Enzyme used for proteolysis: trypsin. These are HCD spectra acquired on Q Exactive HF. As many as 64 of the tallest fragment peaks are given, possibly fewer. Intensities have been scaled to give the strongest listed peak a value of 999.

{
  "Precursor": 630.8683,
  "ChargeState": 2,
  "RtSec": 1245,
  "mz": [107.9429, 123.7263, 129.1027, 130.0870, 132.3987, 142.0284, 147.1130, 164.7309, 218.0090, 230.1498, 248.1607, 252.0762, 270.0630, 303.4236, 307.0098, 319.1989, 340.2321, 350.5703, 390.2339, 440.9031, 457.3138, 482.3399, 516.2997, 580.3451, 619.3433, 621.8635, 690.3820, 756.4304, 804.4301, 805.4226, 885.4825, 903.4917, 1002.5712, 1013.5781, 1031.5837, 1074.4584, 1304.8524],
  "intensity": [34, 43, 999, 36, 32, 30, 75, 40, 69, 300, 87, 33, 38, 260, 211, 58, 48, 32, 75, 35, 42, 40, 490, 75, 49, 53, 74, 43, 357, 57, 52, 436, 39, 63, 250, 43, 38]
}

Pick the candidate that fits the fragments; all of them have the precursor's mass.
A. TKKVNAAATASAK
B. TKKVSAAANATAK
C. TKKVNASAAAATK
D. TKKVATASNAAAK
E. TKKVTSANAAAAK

Choice C, TKKVNASAAAATK. Ion types: b and y; matched: 10 for A, 10 for B, 14 for C, 8 for D and 8 for E.

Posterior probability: 99%
Fragment assignments: y1+ = 147.1130; y2+ = 248.1607; y3+ = 319.1989; y4+ = 390.2339; y7+ = 619.3433; y8+ = 690.3820; y9+ = 804.4301; y10+ = 903.4917; y11+ = 1031.5837; y11++ = 516.2997; y12++ = 580.3451; b2+ = 230.1498; b4+ = 457.3138; b11+ = 1013.5781; y1-H2O+ = 129.1027; y1-NH3+ = 130.0870; y10-H2O+ = 885.4825; b3-H2O+ = 340.2321; p-H2O++ = 621.8635